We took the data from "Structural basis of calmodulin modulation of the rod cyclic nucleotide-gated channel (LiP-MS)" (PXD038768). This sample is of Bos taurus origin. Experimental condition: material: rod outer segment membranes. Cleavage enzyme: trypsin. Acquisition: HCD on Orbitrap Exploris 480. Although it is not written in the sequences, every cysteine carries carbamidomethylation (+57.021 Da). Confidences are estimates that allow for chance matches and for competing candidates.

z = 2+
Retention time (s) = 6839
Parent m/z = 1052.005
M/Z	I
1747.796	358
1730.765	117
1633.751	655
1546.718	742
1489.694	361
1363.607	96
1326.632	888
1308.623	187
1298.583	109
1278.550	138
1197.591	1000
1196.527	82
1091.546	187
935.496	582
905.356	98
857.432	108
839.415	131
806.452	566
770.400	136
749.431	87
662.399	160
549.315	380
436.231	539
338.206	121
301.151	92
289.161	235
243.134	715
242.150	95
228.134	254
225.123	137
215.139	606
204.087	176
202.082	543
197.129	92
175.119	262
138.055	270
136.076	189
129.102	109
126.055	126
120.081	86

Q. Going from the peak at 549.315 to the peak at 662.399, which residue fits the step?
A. Peak-to-peak difference 113.084; matches leucine or isoleucine (L/I), residue mass 113.084.

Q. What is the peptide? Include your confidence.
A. {"ELLNSGYEFDEGSIIFNR": "99%"}

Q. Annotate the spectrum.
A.
- y10, 1197.59
- y11, 1326.63
- y13, 1546.72
- b2, 243.13
- y14, 1633.75
- a2, 215.14
- y8, 935.50
- y7, 806.45
- NS internal, 202.08
- y3, 436.23
- y4, 549.32
- y12, 1489.69
- y15, 1747.80
- y1, 175.12
- LN internal, 228.13
- y2, 289.16
- immonium Y, 136.08
- y11-18, 1308.62
- y5, 662.40
- b2-18, 225.12
- b3-18, 338.21
- y15-17, 1730.77
- y6, 749.43
- immonium F, 120.08